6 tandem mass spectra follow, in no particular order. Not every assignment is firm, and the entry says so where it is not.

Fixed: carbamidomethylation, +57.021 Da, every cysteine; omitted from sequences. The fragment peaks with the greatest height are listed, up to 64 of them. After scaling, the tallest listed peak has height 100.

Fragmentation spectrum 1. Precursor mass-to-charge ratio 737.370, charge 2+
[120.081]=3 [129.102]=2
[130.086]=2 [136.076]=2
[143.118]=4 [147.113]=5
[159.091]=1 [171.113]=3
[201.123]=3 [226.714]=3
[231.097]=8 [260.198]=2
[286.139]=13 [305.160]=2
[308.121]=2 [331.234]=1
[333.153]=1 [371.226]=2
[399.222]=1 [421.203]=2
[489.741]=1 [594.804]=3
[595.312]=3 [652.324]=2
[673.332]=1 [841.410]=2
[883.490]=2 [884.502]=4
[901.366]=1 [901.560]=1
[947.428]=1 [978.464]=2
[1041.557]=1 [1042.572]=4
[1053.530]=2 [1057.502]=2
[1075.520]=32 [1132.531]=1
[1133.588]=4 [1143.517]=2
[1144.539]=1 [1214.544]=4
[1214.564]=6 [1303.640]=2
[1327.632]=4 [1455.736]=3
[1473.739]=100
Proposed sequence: AVDIPHMDIEALK plus a sodium ion in place of a proton (+21.982 Da), site not determined, fairly high, 90%
Organism: Homo sapiens | Measured neutral mass: 1472.725 Da
Ion assignments: 129.102 y(1)-H2O | 130.086 y(1)-NH3 | 143.118 a(2) | 147.113 y(1) | 171.113 b(2) | 260.198 y(2) | 286.139 b(3) | 331.234 y(3) | 371.226 a(4) | 399.222 b(4) | 421.203 y(7)++ | 489.741 y(8)++ | 594.804 y(10)++ | 652.324 y(11)++ | 841.410 y(7) | 978.464 y(8) | 1057.502 y(9)-H2O | 1075.520 y(9) | 1143.517 b(10) | 1214.544 b(11) | 1303.640 y(11) | 1327.632 b(12) | 1473.739 parent

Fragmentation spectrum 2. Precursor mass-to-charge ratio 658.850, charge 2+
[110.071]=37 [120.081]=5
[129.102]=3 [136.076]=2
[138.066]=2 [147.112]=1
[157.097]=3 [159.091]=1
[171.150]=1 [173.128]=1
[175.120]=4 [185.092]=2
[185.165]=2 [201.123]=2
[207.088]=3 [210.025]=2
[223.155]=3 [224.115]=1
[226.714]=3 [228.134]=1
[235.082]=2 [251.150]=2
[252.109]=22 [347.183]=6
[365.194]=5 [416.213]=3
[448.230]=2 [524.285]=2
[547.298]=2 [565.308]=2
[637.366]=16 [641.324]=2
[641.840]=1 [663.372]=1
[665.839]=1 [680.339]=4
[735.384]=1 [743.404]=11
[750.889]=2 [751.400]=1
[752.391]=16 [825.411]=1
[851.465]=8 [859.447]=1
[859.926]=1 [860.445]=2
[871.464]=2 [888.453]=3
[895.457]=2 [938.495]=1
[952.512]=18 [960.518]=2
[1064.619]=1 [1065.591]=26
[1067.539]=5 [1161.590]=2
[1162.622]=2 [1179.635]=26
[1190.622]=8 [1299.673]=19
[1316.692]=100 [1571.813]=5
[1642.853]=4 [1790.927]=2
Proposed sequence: HNLTVN(deam)LTTFR, high, 99%
Theoretical neutral mass: 1315.6884 Da | Share of listed intensity explained: 72% | Cleavages seen: 8 of 10 | Organism: Homo sapiens | Measured neutral mass: 1315.685 Da | Order not shown by the fragments: T8-F10
Ion assignments: 110.071 imm(H) | 120.081 imm(F) | 173.128 internal TV-CO | 175.120 y(1) | 201.123 internal TV | 224.115 a(2) | 228.134 internal NL | 235.082 b(2)-NH3 | 252.109 b(2) | 347.183 b(3)-H2O | 365.194 b(3) | 448.230 b(4)-H2O | 524.285 y(4) | 547.298 b(5)-H2O | 565.308 b(5) | 637.366 y(5) | 680.339 b(6) | 752.391 y(6) | 851.465 y(7) | 952.512 y(8) | 1065.591 y(9) | 1162.622 y(10)-NH3 | 1179.635 y(10) | 1316.692 parent

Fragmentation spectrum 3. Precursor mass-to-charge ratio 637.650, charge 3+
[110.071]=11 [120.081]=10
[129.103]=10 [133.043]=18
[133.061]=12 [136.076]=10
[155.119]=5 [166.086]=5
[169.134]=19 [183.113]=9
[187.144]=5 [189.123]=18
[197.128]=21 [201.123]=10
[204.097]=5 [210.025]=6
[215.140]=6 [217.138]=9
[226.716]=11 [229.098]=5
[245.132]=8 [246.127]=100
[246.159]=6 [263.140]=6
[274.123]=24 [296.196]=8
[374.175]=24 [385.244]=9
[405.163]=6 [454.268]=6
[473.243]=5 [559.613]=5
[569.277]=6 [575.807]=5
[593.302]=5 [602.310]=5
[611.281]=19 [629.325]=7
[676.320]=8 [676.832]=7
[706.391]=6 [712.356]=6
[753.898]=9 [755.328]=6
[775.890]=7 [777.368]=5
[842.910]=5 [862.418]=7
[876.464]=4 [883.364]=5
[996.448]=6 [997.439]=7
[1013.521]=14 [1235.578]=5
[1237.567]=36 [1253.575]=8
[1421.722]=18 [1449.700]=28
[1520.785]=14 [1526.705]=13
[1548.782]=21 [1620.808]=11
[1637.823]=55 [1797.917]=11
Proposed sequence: CLMDQLHEELKEPVVA, low, 55%
Measured neutral mass: 1909.928 Da
Ion assignments: 110.071 imm(H) | 133.043 a(1) | 189.123 y(2) | 246.127 a(2) | 274.123 b(2) | 296.196 internal PVV | 385.244 y(4) | 405.163 b(3) | 454.268 internal KEPV | 575.807 y(10)++ | 753.898 y(13)++ | 755.328 b(12)-NH3++ | 1526.705 b(12) | 1620.808 y(14)-NH3 | 1637.823 y(14)

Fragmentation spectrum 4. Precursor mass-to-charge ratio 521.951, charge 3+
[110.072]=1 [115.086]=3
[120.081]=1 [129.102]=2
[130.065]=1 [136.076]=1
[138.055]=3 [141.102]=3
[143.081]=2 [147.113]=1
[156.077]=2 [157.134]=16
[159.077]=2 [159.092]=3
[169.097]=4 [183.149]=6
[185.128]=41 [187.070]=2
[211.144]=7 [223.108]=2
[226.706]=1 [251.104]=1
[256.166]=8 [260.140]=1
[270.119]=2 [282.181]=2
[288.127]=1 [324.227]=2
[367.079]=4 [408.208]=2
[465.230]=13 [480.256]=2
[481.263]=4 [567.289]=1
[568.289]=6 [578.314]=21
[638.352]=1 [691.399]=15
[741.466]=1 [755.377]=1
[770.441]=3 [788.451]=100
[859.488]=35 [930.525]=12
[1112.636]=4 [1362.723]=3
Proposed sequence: TKGTEKPKDIGSSSK picked at isotope +1, medium, 80%
Measured neutral mass: 1562.831 Da (M+1 peak)
Ion assignments: 129.102 y(1)-H2O | 147.113 y(1) | 408.208 y(4) | 465.230 y(5) | 578.314 y(6)

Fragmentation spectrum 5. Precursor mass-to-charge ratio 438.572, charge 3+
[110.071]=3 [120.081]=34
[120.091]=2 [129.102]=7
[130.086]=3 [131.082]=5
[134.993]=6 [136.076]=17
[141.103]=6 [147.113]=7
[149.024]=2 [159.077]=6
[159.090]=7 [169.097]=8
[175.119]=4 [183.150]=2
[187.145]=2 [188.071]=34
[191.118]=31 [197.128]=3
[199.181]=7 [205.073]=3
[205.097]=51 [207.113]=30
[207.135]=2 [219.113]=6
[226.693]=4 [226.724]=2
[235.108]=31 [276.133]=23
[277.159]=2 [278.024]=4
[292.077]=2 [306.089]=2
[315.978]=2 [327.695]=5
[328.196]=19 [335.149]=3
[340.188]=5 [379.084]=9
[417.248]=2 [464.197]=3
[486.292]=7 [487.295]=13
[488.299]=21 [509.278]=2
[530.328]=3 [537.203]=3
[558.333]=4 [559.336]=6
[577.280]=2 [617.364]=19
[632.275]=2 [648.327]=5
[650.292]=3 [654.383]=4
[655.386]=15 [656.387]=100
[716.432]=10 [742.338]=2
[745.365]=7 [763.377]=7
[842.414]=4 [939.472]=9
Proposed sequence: VFKPPPALECR, fairly high, 90%
Theoretical neutral mass: 1312.6962 Da | Share of listed intensity explained: 10% | Cleavages seen: 7 of 10 | Organism: Homo sapiens | Measured neutral mass: 1312.694 Da | Peptide ends: one end was not made by the enzyme | Order not shown by the fragments: V1-K3, P6-A7
Ion assignments: 120.081 imm(F) | 175.119 y(1) | 335.149 y(2) | 417.248 b(8)-NH3++ | 464.197 y(3) | 577.280 y(4) | 745.365 y(6) | 842.414 y(7) | 939.472 y(8)

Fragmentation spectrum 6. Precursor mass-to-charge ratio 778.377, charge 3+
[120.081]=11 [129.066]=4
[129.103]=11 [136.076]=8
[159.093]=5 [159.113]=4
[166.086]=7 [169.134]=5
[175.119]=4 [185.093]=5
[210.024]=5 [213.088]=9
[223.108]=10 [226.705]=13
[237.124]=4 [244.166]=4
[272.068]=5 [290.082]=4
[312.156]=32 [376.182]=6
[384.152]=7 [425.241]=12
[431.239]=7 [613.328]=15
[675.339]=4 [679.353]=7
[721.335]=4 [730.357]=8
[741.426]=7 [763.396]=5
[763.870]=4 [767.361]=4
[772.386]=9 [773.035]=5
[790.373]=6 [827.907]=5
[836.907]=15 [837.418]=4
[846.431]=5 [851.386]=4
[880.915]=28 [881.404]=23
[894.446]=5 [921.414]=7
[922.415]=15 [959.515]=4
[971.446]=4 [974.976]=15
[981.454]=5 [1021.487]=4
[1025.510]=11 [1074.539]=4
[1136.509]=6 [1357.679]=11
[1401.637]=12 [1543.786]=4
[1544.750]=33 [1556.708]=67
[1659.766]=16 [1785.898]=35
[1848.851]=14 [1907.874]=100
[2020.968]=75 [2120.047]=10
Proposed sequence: unassigned
Measured neutral mass: 2332.109 Da

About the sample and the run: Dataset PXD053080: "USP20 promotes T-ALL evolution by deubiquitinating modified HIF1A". Sample origin: Homo sapiens. Proteins were cut into peptides with trypsin. Mass spectrometer: Orbitrap Exploris 480. Processing: isotope clusters collapsed and converted to charge 1; other peaks left as measured.